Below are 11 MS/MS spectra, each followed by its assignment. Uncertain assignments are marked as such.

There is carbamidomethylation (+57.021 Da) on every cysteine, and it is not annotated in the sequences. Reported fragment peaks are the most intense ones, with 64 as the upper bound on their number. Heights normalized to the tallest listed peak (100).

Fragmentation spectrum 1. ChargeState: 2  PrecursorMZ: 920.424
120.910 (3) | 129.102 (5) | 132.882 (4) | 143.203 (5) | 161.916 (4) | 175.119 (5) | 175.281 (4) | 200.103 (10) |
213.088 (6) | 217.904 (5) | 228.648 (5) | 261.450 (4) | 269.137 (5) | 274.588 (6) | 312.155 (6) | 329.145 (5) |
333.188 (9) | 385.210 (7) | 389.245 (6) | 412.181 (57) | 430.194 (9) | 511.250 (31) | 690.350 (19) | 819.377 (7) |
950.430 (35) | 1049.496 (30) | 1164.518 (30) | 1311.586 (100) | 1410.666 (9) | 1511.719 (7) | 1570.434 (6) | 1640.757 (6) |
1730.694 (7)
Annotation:
175.12 → y1
200.10 → b2
329.15 → b3
333.19 → y3
412.18 → b4-H2O
430.19 → b4
511.25 → b5-H2O
690.35 → y6
819.38 → y7
950.43 → y8
1049.50 → y9
1164.52 → y10
1311.59 → y11
1410.67 → y12
1511.72 → y13
1640.76 → y14
Leading candidate: [Carbamyl]-GVETVFDVMELEDSAR - very likely, 85%
Modifications: carbamylation on the N-terminus; Chemical formula: C77H122N20O30S; Matched intensity: 81%; Bonds covered: 11 of 15; Measured neutral mass: 1838.833 Da; Stretches of unproven order: G1-V2, L11-D13, S14-A15

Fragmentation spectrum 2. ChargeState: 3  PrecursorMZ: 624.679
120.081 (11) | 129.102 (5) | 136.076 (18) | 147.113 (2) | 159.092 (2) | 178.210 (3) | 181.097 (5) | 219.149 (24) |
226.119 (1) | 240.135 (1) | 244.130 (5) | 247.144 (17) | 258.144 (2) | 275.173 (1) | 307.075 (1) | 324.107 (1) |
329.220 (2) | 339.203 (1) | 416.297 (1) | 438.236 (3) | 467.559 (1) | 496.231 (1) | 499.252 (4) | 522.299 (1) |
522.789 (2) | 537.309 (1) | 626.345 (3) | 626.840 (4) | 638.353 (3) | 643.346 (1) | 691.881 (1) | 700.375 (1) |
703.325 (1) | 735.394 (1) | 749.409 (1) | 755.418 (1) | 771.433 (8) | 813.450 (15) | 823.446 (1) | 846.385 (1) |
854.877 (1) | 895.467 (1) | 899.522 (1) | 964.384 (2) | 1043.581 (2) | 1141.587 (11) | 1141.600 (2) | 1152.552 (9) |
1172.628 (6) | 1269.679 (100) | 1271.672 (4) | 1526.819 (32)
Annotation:
120.08 → Imm-F
129.10 → y1-H2O
147.11 → y1
219.15 → a2
226.12 → int(VGS-H2O)
240.14 → int(GSL-H2O)
244.13 → int(VGS)
247.14 → b2
258.14 → int(GSL)
416.30 → y3
499.25 → int(PQ[Deamidated]GSK)
522.30 → y9++
626.35 → y11-H2O++
626.84 → y11-NH3++
691.88 → y12++
735.39 → y13++
771.43 → y6
813.45 → y15++
899.52 → y7
1043.58 → y9
1172.63 → y10
1269.68 → y11
1526.82 → y14
Leading candidate: VFVGSLPQ[Deamidated]GSKPEELRK - near certain, 99%
Modifications: deamidation on Q8; Chemical formula: C84H138N22O26; Matched intensity: 75%; Bonds covered: 11 of 16; Measured neutral mass: 1871.015 Da; Stretches of unproven order: V1-F2, G9-S10, P12-E14, L15-R16

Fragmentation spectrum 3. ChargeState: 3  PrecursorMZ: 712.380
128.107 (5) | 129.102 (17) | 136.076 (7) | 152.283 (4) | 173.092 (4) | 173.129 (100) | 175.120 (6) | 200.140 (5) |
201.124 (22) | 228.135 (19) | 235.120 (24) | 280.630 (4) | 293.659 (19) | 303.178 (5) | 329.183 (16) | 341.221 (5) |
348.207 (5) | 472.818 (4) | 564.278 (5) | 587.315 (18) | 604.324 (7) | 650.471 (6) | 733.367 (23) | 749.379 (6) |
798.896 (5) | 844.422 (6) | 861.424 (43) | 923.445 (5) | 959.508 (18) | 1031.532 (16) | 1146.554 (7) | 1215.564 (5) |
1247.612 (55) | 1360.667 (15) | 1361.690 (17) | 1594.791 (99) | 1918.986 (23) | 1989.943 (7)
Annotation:
173.13 → a2
175.12 → y1
200.14 → int(VQ-CO)
201.12 → b2
228.14 → int(VQ)
235.12 → int(PH)
303.18 → y2
329.18 → b3
341.22 → int(QVI)
348.21 → int(IPH)
564.28 → int(PHITD)
604.32 → y4
733.37 → y5
749.38 → y12++
861.42 → y6
959.51 → y16-NH3++
1031.53 → y8
1146.55 → y9
1247.61 → y10
1594.79 → y13
Leading candidate: TVQVIPHITDAVQEW[Oxidation]VQR - likely, 75%
Measured neutral mass: 2134.118 Da

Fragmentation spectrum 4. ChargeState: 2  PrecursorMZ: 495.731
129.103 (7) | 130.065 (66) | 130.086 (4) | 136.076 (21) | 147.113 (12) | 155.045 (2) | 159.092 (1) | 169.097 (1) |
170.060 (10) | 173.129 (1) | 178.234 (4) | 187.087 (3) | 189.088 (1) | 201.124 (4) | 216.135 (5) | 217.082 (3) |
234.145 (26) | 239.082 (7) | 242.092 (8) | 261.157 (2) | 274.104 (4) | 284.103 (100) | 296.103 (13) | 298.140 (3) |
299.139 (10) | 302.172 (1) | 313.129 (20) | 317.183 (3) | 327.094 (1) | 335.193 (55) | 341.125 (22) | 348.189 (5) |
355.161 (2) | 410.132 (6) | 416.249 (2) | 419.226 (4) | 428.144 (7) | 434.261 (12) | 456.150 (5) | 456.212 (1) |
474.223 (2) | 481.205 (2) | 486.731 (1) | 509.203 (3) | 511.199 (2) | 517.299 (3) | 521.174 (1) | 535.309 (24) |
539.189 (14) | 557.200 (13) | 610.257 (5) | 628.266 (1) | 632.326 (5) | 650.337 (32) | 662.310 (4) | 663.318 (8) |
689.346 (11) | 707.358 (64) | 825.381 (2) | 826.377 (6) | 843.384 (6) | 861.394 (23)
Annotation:
129.10 → y1-H2O
130.09 → y1-NH3
147.11 → y1
155.05 → int(N[Ammonia-loss]G)
159.09 → Imm-W
173.13 → int(TV-CO)
189.09 → int(TS)
201.12 → int(TV)
216.14 → y2-H2O
217.08 → int(DT)
234.15 → y2
274.10 → int(GDT)
284.10 → b2
302.17 → int(TVT)
313.13 → a3
317.18 → y3-H2O
335.19 → y3
341.13 → b3
416.25 → y4-H2O
434.26 → y4
456.15 → b4
517.30 → y5-H2O
535.31 → y5
539.19 → b5-H2O
557.20 → b5
632.33 → y6-H2O
650.34 → y6
689.35 → y7-H2O
707.36 → y7
Leading candidate: WN[Ammonia-loss]GDTVTSK - likely, 75%
Measured neutral mass: 989.447 Da

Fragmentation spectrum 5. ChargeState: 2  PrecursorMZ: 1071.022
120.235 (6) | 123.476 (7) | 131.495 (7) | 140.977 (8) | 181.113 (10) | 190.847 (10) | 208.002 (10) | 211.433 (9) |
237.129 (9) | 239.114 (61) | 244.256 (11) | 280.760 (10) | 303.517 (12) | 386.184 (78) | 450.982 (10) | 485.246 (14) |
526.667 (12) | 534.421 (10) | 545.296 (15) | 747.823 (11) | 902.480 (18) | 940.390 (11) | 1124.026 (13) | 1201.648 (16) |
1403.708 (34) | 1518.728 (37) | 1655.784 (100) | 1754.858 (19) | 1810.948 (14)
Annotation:
239.11 → b2
386.18 → b3
485.25 → b4
545.30 → y4
1201.65 → y10
1403.71 → y12
1518.73 → y13
1655.78 → y14
1754.86 → y15
Leading candidate: THFVHDSDSLVLEDELQR selected as M+1 - very likely, 90%
Modifications: none; Chemical formula: C92H142N26O33; Matched intensity: 64%; Bonds covered: 7 of 17; Measured neutral mass: 2140.029 Da (M+1 peak); Stretches of unproven order: T1-H2, S7-D8, S9-D14, E15-R18

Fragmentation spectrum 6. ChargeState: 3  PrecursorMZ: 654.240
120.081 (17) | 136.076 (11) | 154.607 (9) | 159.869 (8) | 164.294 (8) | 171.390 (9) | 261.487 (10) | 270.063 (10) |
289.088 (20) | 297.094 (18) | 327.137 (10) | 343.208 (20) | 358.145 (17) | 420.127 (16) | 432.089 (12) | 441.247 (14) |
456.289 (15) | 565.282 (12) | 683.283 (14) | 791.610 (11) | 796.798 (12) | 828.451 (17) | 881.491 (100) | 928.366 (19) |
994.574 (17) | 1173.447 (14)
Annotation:
297.09 → y2
683.28 → b7
928.37 → b10
1173.45 → b13
Leading candidate: EPNPMGGMGGMGGMGGMGGM[Oxidation]M selected as M+1 - long shot, 30%; EPNPMGGMGGMGGMGGMGGMM[Oxidation] selected as M+1 - long shot, 20%
Measured neutral mass: 1959.698 Da (M+1 peak)

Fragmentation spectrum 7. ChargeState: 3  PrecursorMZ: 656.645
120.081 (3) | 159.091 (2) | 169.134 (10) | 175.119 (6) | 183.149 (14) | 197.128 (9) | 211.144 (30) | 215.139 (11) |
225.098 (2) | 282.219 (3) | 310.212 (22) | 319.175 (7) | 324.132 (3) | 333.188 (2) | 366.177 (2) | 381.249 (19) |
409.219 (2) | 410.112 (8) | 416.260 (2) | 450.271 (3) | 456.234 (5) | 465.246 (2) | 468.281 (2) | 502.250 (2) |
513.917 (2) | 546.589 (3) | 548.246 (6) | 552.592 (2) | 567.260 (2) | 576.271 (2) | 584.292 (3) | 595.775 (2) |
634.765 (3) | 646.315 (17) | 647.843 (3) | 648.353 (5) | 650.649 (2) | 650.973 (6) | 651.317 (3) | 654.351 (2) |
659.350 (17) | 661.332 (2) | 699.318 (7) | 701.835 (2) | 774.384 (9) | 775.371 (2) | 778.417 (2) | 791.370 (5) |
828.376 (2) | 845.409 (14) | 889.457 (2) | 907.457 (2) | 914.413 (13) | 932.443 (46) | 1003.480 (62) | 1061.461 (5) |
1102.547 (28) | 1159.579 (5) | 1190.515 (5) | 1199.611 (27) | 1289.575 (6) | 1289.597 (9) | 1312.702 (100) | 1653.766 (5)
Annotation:
120.08 → Imm-F
175.12 → y1
215.14 → a2
319.18 → y3
456.23 → y4
548.25 → b5-H2O
567.26 → y5-NH3
584.29 → y5
650.65 → p-H2O+++
650.97 → p-NH3+++
661.33 → b6-H2O
699.32 → y6
701.84 → y12++
778.42 → b7
889.46 → b8-H2O
907.46 → b8
914.41 → y8
1190.52 → y10
1289.60 → y11
Leading candidate: ELAN[Deamidated]HIVEFSQDQHGSR - very likely, 90%
Modifications: deamidation on N4; Chemical formula: C83H126N26O30; Matched intensity: 16%; Bonds covered: 10 of 16; Measured neutral mass: 1966.913 Da; Stretches of unproven order: E1-H5, S10-Q11, G15-S16

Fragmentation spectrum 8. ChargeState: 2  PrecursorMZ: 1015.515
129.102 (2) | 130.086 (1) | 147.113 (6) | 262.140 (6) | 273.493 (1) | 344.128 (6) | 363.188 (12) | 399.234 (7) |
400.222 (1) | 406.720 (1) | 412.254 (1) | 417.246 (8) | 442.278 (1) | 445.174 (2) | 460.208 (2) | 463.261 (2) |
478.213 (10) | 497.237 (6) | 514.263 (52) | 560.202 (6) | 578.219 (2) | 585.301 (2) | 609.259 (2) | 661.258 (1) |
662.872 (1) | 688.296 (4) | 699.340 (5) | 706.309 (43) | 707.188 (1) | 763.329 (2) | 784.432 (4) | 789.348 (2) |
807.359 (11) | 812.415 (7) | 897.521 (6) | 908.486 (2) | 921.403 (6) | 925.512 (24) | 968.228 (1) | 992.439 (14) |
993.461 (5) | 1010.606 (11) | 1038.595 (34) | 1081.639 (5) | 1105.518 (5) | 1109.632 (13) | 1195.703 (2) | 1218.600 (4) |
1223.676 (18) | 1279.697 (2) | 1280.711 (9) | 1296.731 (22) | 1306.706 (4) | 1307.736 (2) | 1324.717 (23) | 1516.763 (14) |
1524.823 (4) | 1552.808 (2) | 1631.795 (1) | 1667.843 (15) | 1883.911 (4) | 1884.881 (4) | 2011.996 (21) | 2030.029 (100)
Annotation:
129.10 → y1-H2O
130.09 → y1-NH3
147.11 → y1
262.14 → y2
344.13 → int(PMD)
363.19 → y3
399.23 → b3
400.22 → int(IANT)
412.25 → int(ANIL)
445.17 → int(TPMD)
460.21 → y4-H2O
478.21 → y4
497.24 → b4-NH3
514.26 → b4
560.20 → int(PMDTD)
585.30 → b5
609.26 → y5
662.87 → b12++
688.30 → y6-H2O
699.34 → b6
706.31 → y6
784.43 → a7
789.35 → y7-H2O
807.36 → y7
812.42 → b7
897.52 → a8
908.49 → b8-NH3
921.40 → y8
925.51 → b8
992.44 → y9
1010.61 → a9
1038.60 → b9
1081.64 → a10
1105.52 → y10
1109.63 → b10
1218.60 → y11
1223.68 → b11
1296.73 → a12
1306.71 → b12-H2O
1324.72 → b12
1516.76 → y14
1524.82 → a14
1552.81 → b14
1631.80 → y15
1667.84 → b15
1883.91 → b17
2030.03 → p
Leading candidate: RIEN[Deamidated]ANILIANTPMDTDK - toss-up, 50%; RLEN[Deamidated]ANILIANTPMDTDK - toss-up, 50%
Measured neutral mass: 2029.015 Da

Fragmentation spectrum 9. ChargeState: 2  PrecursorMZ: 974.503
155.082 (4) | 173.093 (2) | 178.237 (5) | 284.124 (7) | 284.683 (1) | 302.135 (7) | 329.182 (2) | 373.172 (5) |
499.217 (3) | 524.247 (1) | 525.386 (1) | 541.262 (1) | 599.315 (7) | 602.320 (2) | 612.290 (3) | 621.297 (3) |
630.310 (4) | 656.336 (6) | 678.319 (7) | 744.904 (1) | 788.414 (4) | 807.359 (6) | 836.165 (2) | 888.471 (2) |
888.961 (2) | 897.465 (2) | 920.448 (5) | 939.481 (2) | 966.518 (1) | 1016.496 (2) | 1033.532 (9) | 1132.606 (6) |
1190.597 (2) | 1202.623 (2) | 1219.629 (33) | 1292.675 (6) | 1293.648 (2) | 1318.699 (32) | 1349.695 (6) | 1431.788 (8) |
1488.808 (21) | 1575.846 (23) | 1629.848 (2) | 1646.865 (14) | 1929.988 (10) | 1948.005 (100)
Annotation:
155.08 → b2-H2O
173.09 → b2
284.12 → b3-H2O
302.14 → b3
329.18 → int(ASGL)
373.17 → b4
499.22 → b6-H2O
599.32 → y6
602.32 → a7
630.31 → b7
656.34 → y7
744.90 → y15++
807.36 → y8
888.47 → y18++
897.47 → b10-H2O
920.45 → y9
1016.50 → y10-NH3
1033.53 → y10
1132.61 → y11
1219.63 → y12
1292.68 → b13
1318.70 → y13
1349.70 → b14
1431.79 → y14
1488.81 → y15
1575.85 → y16
1629.85 → y17-NH3
1646.87 → y17
1948.01 → p
Leading candidate: ATEASGLVSVLLEGPPNSGK, carrying a sodium ion in place of a proton (+21.982 Da) at an undetermined site - very likely, 90%
Measured neutral mass: 1946.991 Da

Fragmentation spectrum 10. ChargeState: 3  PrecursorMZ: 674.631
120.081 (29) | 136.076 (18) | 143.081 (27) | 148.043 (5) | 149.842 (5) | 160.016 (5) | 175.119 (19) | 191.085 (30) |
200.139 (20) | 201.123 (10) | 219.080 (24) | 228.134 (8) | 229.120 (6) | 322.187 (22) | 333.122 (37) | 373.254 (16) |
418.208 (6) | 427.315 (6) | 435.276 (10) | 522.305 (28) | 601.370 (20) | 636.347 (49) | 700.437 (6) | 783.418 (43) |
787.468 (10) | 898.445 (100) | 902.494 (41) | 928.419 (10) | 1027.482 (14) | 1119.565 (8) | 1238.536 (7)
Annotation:
120.08 → Imm-F
175.12 → y1
191.09 → a2
200.14 → int(NI-CO)
201.12 → int(SI)
219.08 → b2
228.13 → int(NI)
322.19 → y2
333.12 → b3
435.28 → y3
522.31 → y4
636.35 → y5
783.42 → y6
898.45 → y7
1027.48 → y8
1238.54 → y10-NH3
Leading candidate: SMNIMGMNNEDFNSIFR selected as M+2 - near certain, 99%
Modifications: none; Chemical formula: C84H130N24O28S3; Matched intensity: 70%; Bonds covered: 10 of 16; Measured neutral mass: 2020.871 Da (M+2 peak); Stretches of unproven order: S1-M2, I4-N9

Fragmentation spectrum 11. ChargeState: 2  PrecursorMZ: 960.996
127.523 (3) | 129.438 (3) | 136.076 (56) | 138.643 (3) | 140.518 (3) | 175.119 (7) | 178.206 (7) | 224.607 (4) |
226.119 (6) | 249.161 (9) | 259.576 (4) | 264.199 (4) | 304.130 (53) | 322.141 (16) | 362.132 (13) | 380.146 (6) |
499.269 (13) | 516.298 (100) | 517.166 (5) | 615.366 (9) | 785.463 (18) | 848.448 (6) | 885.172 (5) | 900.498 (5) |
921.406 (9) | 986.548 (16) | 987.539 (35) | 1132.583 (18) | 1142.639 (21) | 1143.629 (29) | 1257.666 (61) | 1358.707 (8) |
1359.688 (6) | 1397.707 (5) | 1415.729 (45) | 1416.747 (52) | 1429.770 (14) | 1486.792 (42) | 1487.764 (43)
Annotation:
136.08 → Imm-Y
175.12 → y1
304.13 → b3-H2O
322.14 → b3
499.27 → y4-NH3
516.30 → y4
615.37 → y5
785.46 → y7
900.50 → y8
987.54 → y9
1143.63 → y11
1257.67 → y12
1358.71 → y13
1397.71 → y14-H2O
1415.73 → y14
1486.79 → y15
Leading candidate: GTYIAGTNGVSN[Deamidated]GLVPMLR - very likely, 95%
Modifications: deamidation on N12; Chemical formula: C83H137N23O27S; Matched intensity: 66%; Bonds covered: 12 of 18; Measured neutral mass: 1919.977 Da; Stretches of unproven order: G1-Y3, G9-V10, G13-L14, P16-L18

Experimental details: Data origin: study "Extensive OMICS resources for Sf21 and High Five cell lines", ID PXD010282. Species in the dataset: Spodoptera frugiperda and Trichoplusia ni. Proteins were subjected to digestion with trypsin. Multiply charged fragments may be listed at their singly charged m/z, since the data were charge-deconvoluted.